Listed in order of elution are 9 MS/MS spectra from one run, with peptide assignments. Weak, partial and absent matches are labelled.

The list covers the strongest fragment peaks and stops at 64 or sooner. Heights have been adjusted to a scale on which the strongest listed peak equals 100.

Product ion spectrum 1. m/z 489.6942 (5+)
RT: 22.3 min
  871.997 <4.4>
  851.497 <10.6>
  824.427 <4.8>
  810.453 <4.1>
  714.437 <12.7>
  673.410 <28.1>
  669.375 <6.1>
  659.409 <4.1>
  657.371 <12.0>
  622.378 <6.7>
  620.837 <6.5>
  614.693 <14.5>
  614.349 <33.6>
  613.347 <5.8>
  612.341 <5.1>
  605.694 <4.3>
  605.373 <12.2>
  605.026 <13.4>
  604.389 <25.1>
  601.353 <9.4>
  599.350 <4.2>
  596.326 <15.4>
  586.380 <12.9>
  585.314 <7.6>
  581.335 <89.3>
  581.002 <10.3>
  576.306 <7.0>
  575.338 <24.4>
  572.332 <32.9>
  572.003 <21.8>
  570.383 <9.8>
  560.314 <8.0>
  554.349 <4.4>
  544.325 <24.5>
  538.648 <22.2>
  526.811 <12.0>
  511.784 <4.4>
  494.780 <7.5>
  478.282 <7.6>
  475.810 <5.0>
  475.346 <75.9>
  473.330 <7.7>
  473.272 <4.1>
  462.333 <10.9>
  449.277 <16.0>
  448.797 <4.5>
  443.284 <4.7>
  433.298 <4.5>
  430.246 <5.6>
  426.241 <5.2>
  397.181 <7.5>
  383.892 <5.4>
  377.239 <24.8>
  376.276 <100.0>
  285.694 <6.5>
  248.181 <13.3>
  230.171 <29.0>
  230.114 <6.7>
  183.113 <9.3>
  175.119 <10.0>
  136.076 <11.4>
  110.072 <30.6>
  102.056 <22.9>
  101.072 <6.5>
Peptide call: [TMT6plex]-SLGNIHHK[TMT6plex]PGGGQVEVK[TMT6plex] - firm, 99%
Molecular formula: C100[13C]12H185N28[15N]3O29; Theoretical neutral mass: 2443.4268 Da
Fragment annotation:
101.072 Imm-Q
102.056 Imm-E
110.072 Imm-H
230.171 whole tag
376.276 y1
397.181 internal PGGGQ
449.277 b8^3+
475.346 y2
494.780 b7^2+
538.648 b12^3+
581.335 b13^3+
586.380 y3-H2O
601.353 b4
604.389 y3
657.371 b15^3+
673.410 b8^2+
714.437 b5
851.497 b6

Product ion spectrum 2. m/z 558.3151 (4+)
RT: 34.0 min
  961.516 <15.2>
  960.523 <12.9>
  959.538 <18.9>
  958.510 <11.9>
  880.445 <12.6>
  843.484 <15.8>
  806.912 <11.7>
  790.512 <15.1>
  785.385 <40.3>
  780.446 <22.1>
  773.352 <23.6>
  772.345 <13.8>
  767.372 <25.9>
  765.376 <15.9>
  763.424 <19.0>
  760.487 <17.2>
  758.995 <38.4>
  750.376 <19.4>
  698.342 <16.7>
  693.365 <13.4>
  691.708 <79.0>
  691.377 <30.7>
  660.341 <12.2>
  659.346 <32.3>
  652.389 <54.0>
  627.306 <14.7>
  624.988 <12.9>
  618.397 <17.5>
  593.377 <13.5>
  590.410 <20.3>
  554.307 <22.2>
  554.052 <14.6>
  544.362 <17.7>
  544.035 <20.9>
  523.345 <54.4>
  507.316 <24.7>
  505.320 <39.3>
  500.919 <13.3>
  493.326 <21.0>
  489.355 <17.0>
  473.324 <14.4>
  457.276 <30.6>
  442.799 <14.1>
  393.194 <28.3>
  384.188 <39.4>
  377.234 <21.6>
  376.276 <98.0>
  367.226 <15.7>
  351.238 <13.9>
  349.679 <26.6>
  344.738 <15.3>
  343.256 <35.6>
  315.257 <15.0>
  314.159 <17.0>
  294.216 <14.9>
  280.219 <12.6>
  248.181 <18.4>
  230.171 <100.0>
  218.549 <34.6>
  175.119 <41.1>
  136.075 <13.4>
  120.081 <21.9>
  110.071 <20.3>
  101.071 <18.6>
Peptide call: [TMT6plex]-K[TMT6plex]NPDSQYGELIEK[TMT6plex] with a sodium ion in place of a proton (+21.982 Da); the site is not settled - good, 90%
Fragment annotation:
101.071 Imm-Q
136.075 Imm-Y
230.171 whole tag
294.216 b1^2+
351.238 b2^2+
376.276 y1
457.276 b4^2+
505.320 y2
554.052 precursor-NH3^4+
554.307 precursor-NH3^4+ isotope
618.397 y3
659.346 y9^2+
750.376 b9^2+
765.376 y11^2+
806.912 b10^2+

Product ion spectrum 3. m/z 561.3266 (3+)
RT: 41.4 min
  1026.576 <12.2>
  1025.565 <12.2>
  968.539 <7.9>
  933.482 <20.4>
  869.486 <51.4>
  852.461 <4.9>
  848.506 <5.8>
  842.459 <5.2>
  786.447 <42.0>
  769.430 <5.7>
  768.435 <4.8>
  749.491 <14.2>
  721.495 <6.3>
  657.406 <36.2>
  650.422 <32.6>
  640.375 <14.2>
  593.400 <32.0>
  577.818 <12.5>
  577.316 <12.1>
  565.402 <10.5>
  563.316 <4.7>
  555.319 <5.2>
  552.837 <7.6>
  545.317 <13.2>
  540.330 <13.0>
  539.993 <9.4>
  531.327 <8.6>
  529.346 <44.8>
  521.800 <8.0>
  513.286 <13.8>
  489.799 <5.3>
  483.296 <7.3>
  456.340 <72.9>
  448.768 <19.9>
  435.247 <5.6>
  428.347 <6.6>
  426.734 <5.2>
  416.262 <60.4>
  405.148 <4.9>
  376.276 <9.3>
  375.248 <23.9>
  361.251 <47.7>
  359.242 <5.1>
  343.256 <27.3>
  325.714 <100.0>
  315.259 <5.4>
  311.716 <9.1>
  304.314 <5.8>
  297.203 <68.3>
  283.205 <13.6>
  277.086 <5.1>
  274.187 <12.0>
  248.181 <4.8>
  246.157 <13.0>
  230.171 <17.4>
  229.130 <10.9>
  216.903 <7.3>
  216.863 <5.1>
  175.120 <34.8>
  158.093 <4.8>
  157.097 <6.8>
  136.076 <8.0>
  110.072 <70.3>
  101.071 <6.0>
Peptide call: [TMT6plex]-LLHGVM[Oxidation]EQLGIAR - firm, 99%
Molecular formula: C71[13C]4H129N20[15N]O20S; Theoretical neutral mass: 1680.9548 Da
Fragment annotation:
101.071 Imm-Q
110.072 Imm-H
157.097 internal GV
158.093 y1-NH3
175.120 y1
229.130 y2-NH3
230.171 whole tag
246.157 y2
277.086 internal M[Oxidation]E
297.203 b3^2+
315.259 a1
325.714 b4^2+
343.256 b1
359.242 y3
375.248 b5^2+
405.148 internal M[Oxidation]EQ
416.262 y4
428.347 a2
448.768 b6^2+
456.340 b2
513.286 b7^2+
529.346 y5
539.993 precursor-CH4SO^3+
540.330 precursor-CH4SO^3+ isotope
555.319 precursor-H2O^3+
565.402 a3
577.316 b8^2+
577.818 b8^2+ isotope
593.400 b3
640.375 y6-NH3
650.422 b4
657.406 y6
721.495 a5
749.491 b5
768.435 y7-H2O
769.430 y7-NH3
786.447 y7
869.486 y8-CH4SO
933.482 y8
1025.565 b7
1026.576 b7 isotope

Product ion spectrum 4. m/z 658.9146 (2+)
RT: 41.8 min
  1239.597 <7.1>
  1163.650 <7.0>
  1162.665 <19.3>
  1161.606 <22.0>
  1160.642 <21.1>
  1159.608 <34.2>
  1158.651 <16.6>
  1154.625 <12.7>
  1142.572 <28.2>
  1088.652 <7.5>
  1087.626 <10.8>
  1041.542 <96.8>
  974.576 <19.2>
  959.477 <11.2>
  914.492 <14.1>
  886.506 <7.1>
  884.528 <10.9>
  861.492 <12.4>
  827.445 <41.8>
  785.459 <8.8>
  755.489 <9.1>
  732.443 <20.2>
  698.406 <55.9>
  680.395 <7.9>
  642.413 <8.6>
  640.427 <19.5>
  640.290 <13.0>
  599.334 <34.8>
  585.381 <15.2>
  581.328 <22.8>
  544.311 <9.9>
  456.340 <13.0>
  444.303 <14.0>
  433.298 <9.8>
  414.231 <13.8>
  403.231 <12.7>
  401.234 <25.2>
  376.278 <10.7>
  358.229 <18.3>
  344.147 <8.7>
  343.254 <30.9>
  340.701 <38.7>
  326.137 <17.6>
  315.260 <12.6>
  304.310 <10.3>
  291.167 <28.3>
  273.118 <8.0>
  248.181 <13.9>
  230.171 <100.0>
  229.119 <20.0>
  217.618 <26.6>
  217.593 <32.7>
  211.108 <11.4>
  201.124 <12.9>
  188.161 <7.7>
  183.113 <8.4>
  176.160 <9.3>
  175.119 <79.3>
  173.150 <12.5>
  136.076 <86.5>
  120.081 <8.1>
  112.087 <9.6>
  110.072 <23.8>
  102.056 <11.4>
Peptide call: [TMT6plex]-LLEGLQ[Deamidated]GK[TMT6plex] - good, 90%
Molecular formula: C54[13C]8H107N11[15N]2O17; Theoretical neutral mass: 1315.8117 Da
Fragment annotation:
102.056 Imm-E
230.171 whole tag
315.260 a1
343.254 b1
376.278 y1
433.298 y2
456.340 b2
585.381 b3
642.413 b4
732.443 y5
755.489 b5
861.492 y6
884.528 b6
974.576 y7

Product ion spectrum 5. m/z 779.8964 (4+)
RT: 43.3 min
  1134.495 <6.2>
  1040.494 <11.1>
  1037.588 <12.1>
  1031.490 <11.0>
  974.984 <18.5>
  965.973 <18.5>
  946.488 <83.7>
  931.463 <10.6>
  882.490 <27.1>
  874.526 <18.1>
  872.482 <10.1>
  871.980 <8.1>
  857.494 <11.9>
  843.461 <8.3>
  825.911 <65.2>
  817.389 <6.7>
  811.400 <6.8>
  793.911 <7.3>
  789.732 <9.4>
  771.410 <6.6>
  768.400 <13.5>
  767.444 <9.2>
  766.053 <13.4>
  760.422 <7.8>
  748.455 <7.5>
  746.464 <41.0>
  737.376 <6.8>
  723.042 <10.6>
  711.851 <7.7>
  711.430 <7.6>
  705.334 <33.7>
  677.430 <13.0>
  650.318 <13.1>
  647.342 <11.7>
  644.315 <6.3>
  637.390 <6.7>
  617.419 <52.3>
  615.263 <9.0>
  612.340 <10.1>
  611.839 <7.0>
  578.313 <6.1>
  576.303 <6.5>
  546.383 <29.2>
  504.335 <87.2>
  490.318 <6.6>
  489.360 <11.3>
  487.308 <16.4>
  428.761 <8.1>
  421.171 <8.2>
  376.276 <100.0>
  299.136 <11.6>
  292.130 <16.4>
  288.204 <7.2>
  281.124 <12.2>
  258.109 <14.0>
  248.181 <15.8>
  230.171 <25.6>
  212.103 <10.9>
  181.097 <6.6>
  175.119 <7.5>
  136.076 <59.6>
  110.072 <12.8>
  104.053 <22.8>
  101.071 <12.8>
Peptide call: none found

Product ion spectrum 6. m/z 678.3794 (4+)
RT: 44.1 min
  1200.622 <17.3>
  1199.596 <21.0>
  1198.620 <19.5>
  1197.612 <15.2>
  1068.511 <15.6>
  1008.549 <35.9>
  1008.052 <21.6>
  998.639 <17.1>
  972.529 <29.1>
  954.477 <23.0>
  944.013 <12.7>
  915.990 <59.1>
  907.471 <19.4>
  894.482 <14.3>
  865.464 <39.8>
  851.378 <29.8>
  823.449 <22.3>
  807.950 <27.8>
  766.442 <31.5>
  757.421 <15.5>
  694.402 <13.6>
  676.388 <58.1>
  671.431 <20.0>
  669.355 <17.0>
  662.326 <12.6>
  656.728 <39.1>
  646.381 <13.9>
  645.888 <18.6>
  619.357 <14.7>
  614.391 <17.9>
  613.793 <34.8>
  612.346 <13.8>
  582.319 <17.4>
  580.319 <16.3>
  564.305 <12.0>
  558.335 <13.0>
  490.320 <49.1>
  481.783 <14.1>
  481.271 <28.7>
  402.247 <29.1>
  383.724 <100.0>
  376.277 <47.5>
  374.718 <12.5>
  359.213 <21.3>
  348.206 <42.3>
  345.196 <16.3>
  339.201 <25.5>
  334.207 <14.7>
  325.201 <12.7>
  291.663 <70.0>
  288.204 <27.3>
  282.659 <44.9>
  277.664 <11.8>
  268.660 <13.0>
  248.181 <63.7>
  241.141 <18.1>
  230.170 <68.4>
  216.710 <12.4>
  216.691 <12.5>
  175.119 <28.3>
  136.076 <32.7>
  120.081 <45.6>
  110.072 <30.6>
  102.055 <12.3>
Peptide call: no confident match

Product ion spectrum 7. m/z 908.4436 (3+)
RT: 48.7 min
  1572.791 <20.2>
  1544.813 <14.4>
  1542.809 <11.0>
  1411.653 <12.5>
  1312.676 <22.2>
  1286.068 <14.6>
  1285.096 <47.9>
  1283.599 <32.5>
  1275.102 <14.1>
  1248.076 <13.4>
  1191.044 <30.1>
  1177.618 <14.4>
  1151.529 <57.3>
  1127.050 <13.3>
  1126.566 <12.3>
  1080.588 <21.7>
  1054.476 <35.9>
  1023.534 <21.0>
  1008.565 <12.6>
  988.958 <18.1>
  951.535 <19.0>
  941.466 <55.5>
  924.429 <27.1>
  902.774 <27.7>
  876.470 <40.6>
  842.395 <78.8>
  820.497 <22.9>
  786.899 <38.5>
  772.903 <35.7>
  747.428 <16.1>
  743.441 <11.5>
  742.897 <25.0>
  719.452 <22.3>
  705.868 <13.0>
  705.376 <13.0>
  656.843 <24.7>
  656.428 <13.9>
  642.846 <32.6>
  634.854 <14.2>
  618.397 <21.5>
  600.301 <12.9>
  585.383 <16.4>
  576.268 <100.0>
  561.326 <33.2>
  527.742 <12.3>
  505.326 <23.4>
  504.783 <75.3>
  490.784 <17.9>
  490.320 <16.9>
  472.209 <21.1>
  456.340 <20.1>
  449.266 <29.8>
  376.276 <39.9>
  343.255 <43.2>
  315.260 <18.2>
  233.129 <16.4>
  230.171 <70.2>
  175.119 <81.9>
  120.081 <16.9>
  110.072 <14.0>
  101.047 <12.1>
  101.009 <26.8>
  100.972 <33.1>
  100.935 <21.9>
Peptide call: no peptide assigned

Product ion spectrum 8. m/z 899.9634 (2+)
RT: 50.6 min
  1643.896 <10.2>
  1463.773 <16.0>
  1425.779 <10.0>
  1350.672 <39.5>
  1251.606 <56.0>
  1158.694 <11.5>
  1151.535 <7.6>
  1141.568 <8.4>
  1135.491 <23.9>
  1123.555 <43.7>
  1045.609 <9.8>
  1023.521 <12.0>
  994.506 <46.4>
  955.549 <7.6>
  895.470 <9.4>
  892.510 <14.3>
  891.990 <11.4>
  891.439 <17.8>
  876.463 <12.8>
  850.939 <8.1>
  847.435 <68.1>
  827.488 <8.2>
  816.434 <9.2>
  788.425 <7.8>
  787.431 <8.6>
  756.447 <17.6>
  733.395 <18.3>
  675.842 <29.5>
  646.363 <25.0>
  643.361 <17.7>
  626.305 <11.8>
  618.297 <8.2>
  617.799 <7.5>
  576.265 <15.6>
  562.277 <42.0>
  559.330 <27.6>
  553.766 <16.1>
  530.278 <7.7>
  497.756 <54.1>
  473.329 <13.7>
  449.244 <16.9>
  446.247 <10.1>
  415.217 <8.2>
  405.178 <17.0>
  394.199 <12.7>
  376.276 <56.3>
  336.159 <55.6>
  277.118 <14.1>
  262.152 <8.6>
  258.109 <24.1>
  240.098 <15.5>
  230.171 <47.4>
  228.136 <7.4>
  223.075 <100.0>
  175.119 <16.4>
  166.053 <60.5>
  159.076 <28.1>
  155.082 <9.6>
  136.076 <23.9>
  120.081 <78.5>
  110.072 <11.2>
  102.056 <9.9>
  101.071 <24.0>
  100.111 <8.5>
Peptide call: [TMT6plex]-SELSSNFEQVILGM[Oxidation] - firm, 99%
Molecular formula: C75[13C]4H128N17[15N]O27S; Theoretical neutral mass: 1797.9022 Da
Fragment annotation:
101.071 Imm-Q
102.056 Imm-E
120.081 Imm-F
159.076 y2-CH4SO
166.053 y1
223.075 y2
228.136 internal QV
230.171 whole tag
240.098 internal EQ-H2O
258.109 internal EQ
277.118 internal FE
336.159 y3
405.178 internal FEQ
446.247 b2
449.244 y4
559.330 b3
646.363 b4
733.395 b5
847.435 b6
891.439 precursor-NH3^2+
994.506 b7
1123.555 b8
1251.606 b9
1350.672 b10
1463.773 b11

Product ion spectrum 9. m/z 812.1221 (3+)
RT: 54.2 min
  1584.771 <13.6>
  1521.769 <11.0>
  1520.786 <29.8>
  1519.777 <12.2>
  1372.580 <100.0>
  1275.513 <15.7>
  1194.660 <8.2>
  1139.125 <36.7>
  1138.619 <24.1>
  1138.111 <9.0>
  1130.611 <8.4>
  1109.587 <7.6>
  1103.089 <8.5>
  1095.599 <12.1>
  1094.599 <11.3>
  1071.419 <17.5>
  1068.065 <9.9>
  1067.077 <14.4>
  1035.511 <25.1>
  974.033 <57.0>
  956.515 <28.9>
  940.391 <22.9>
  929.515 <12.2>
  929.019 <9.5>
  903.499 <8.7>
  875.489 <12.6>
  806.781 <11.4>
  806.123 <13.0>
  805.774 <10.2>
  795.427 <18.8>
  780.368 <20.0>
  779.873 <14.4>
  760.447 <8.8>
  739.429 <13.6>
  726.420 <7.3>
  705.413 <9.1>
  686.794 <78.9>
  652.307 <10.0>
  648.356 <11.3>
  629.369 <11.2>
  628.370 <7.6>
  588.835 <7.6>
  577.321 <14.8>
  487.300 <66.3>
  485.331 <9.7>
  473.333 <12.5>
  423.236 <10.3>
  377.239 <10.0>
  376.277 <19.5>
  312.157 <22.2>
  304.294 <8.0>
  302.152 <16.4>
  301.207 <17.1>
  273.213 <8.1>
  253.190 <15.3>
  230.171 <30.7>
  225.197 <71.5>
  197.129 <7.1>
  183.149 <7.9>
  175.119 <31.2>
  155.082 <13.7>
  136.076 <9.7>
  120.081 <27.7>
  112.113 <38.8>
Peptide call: [TMT6plex]-AFEAFLSNIVRPVASDIQAR as its M+1 isotope - good, 90%
Molecular formula: C107[13C]4H178N29[15N]O31; Theoretical neutral mass: 2432.3379 Da
Fragment annotation:
120.081 Imm-F
175.119 y1
230.171 whole tag
273.213 a1
301.207 b1
487.300 y4
577.321 b3
648.356 b4
739.429 b11^2+
795.427 b5
929.019 y17^2+
929.515 y17^2+ isotope
956.515 y9
974.033 b16^2+
1067.077 y19^2+
1094.599 b18^2+
1095.599 y10-NH3
1109.587 b8
1194.660 y11-NH3

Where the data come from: In terms of species, the sample is from Rattus norvegicus. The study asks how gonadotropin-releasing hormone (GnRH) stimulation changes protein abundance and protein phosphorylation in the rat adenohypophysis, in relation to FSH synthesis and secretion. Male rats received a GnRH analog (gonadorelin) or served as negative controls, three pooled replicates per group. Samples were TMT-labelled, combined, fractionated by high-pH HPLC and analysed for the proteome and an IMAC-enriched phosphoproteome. The sample: material: adenohypophysis; multiplexed conditions: negative control and GnRH (gonadorelin) treated. Digestion of the proteins employed trypsin. Fragmentation by HCD; spectra measured on Q Exactive HF.